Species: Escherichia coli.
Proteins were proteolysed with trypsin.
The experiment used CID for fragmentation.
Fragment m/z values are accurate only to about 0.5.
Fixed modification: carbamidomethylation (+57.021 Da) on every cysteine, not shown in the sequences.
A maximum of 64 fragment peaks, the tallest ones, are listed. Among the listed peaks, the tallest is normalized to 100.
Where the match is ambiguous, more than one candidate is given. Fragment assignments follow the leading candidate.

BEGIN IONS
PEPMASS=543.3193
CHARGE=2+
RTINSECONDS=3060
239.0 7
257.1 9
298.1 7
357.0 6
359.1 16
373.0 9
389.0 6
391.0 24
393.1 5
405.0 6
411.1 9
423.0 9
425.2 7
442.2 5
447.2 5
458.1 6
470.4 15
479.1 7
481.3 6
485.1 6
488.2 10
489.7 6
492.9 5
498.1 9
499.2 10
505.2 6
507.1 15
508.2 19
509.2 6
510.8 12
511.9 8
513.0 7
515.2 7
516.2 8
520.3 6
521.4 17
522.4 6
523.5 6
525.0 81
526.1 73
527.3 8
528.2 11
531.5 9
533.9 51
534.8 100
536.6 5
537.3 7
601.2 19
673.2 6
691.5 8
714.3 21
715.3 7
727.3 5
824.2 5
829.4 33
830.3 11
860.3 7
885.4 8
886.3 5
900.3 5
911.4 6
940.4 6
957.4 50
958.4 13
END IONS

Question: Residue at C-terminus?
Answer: It is arginine (R).

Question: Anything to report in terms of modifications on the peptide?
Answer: No, none.

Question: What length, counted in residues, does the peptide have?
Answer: 9 residues.

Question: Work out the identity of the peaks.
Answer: y3 +AIR (359.1), y4 +E (488.2), y5 +L (601.2), y6 +I (714.3), y7 +D (829.4), y8 +Q (957.4), b2 +KQ (257.1), b4 +DI (485.1), b6 +LE (727.3), b8 +AI (911.4), y8-NH3 (940.4), b2-H2O (239.0), precursor-H2O(2+) (533.9), y6+i (715.3), y7+i (830.3), y8+i (958.4)

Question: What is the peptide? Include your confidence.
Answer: KQDILEAIR
Est. probability: 99%

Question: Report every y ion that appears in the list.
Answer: y3, y4, y5, y6, y7 and y8.